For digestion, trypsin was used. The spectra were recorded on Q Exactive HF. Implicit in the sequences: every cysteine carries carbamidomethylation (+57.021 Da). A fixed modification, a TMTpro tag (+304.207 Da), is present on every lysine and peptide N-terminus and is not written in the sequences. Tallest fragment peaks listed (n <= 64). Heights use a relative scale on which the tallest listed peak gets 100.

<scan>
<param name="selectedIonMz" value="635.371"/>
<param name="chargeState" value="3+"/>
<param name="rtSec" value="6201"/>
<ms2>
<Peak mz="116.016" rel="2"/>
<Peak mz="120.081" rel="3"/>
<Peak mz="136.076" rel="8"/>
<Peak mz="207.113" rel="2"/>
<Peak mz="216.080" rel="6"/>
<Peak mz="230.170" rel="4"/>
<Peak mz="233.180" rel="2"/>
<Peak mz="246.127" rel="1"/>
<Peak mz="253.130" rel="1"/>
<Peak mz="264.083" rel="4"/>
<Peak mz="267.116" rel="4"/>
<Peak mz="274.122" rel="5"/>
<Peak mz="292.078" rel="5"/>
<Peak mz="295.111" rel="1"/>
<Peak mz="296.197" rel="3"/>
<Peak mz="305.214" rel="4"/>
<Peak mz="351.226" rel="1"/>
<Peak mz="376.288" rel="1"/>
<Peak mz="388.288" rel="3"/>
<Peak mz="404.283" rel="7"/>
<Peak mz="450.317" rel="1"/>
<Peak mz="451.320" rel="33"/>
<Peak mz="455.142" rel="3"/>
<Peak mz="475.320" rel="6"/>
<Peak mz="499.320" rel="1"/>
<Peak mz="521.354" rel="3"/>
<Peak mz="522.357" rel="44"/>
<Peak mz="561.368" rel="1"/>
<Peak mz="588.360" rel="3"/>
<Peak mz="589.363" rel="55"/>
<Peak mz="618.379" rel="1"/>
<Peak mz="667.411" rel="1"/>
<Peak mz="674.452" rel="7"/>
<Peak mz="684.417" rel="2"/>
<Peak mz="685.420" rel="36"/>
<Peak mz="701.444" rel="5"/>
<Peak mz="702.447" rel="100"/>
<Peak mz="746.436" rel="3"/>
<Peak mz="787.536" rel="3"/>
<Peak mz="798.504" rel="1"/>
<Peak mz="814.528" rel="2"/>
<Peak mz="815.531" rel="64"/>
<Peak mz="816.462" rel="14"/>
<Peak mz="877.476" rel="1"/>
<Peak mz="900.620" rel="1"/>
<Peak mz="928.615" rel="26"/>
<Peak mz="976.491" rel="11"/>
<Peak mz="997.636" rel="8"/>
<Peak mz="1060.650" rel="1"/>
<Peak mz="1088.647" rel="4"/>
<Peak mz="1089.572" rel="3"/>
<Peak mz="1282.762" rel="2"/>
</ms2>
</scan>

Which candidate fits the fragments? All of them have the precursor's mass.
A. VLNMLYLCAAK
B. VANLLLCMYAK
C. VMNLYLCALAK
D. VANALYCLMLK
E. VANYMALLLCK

VANLLLCMYAK, candidate B. Matched b and y ions stand at 3 for A, 13 for B, 3 for C, 4 for D and 4 for E.

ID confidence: very strong, 99%
Assigned peaks:
702.447: b(4)+
815.531: b(5)+
589.363: b(3)+
522.357: y(2)+
685.420: y(3)+
451.320: y(1)+
928.615: b(6)+
816.462: y(4)+
976.491: y(5)+
136.076: Y immonium
404.283: b(1)+
674.452: a(4)+
475.320: b(2)+
292.078: internal CM
274.122: internal LC
264.083: internal CM-CO
305.214: intact tag
1088.647: b(7)+
267.116: internal MY-CO
787.536: a(5)+
1089.572: y(6)+
455.142: internal CMY
376.288: a(1)+
798.504: b(5)-NH3+
900.620: a(6)+
1060.650: a(7)+
561.368: a(3)+
667.411: y(3)-H2O+
295.111: internal MY
246.127: internal LC-CO